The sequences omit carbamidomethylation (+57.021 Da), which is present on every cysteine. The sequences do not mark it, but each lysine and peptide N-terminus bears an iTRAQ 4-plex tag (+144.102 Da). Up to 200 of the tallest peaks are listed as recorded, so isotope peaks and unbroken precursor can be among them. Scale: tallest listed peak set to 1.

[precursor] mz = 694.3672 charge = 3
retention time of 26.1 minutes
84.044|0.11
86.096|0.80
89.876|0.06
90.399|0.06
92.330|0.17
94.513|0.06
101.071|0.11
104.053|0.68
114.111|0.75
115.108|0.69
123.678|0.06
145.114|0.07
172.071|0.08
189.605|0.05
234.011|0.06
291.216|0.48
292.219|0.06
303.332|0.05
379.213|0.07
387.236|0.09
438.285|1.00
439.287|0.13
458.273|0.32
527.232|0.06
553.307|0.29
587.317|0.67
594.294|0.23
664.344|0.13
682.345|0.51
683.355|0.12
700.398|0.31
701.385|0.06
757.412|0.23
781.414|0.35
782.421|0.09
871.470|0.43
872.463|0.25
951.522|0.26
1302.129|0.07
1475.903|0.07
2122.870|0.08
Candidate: LEAELGNMQGLVEDFK
Confidence: almost certain
Mods: only the fixed ones
Molecular formula: C86[13C]6H149N21[15N]2O29S
Calculated mass: 2080.0754 Da
Precursor error: +2.1 ppm
Bond coverage: 12 of 15
Order taken from the database: L1-E2, M8-Q9, G10-L11
Annotated peaks:
| m/z | ion |
|---|---|
| 438.285 | y2 |
| 86.096 | L/I immonium |
| 114.111 | reporter |
| 115.108 | reporter |
| 104.053 | M immonium |
| 587.317 | b4 |
| 682.345 | y4 |
| 291.216 | y1 |
| 871.470 | b7 |
| 781.414 | y5 |
| 458.273 | b3 |
| 700.398 | b5 |
| 553.307 | y3 |
| 951.522 | y7 |
| 757.412 | b6 |
| 439.287 | y2+i |
| 664.344 | y4-H2O |
| 683.355 | y4+i |
| 101.071 | Q immonium |
| 84.044 | E-H2O immonium |
| 387.236 | b2 |
| 782.421 | y5+i |
| 172.071 | internal-GN |
| 292.219 | y1+i |

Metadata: The sample: organism: Helicobacter pylori. Proteins were digested with trypsin.